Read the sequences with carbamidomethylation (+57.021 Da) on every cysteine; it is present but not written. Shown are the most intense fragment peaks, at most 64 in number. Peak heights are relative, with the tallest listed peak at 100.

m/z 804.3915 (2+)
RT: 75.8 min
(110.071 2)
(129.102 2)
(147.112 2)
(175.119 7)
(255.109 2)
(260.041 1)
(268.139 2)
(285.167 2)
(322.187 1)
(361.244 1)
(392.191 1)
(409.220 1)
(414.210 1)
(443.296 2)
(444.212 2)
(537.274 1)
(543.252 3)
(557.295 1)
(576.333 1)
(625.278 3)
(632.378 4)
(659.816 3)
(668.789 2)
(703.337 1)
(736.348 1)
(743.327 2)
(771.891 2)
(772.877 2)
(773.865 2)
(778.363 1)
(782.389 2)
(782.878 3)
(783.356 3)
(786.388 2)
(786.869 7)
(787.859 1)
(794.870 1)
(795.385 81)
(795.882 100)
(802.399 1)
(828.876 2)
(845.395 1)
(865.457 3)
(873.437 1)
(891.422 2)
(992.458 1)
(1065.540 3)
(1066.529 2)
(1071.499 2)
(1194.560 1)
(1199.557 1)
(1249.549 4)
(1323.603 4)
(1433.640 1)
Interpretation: QREEAENTLQSFR (near certain)
Formula: C66H106N22O25 | Calculated mass: 1606.7699 Da | Precursor error: -0.9 ppm | Bond coverage: 8 of 12 | Protein match: Vimentin (VIM, P08670) | Position in protein: 195-207 | Organism: Homo sapiens | Order not fixed by the main ion series: Q1-R2, A5-E6, N7-L9
Matched peaks:
y1 175.119
b2-NH3 268.139
b2 285.167
y2 322.187
y3-NH3 392.191
y3 409.220
b3 414.210
y4 537.274
b4 543.252
b6 743.327
parent-H2O^2 795.385
parent-NH3^2 795.882
y7 865.457
y9 1065.540
b9 1071.499
y10 1194.560
b10 1199.557
y11 1323.603
b12 1433.640

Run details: Biological source: Homo sapiens. Frag. method: HCD.